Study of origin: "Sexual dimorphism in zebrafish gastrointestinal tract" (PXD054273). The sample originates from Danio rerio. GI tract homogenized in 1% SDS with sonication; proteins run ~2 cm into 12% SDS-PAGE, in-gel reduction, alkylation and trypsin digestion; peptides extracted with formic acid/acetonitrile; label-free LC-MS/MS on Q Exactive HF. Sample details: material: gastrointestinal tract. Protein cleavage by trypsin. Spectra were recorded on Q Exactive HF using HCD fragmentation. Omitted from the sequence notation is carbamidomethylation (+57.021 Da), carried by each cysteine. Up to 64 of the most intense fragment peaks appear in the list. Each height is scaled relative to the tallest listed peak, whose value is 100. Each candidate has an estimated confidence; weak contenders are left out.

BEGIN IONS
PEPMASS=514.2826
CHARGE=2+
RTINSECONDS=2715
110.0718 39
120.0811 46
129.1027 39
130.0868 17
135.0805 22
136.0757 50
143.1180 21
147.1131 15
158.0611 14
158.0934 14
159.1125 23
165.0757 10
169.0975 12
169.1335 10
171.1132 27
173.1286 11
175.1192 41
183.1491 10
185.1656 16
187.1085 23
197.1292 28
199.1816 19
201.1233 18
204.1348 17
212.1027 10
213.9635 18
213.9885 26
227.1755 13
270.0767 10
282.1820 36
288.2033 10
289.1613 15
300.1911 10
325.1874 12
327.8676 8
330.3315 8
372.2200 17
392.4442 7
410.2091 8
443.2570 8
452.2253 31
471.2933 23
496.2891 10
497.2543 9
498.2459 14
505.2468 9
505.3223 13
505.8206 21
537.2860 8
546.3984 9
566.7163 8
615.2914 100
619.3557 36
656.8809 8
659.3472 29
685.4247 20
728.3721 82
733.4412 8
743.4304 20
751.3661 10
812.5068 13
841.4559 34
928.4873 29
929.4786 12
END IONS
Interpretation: VSILYYGGR
Estimated confidence: very high
Alternative assignments: -
Chemical formula: C48H74N12O13
Precursor error: +0.8 ppm
Share of listed intensity explained: 38%
Backbone bonds with an ion: 7 of 8
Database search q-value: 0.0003
Protein: Antigen peptide transporter 1 (tap1, A0AC58HLI0)
Taxon: Danio rerio
Order not shown by the fragments: none
Fragment ions: 175.1192 y1; 289.1613 y3; 452.2253 y4; 615.2914 y5; 728.3721 y6; 841.4559 y7; 928.4873 y8; 187.1085 b2; 300.1911 b3; 158.0934 y1-NH3; 169.0975 b2-H2O; 282.1820 b3-H2O; 159.1125 a2; 136.0757 imm(Y)